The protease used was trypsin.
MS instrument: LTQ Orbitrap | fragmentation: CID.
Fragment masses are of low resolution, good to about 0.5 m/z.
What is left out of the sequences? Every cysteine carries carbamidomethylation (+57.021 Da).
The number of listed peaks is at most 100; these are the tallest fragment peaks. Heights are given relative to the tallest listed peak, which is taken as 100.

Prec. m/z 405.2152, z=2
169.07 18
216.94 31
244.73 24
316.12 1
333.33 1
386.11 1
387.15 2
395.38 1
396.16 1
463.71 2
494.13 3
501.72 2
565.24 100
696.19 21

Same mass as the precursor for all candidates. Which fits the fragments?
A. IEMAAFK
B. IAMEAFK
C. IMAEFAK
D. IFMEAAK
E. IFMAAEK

C fits best. b and y ions matched to peaks: 1 for A, 3 for B, 5 for C, 1 for D and 2 for E.

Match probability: 98%
Marked peaks:
a2: 216.94
y4: 494.13
y5: 565.24
y6: 696.19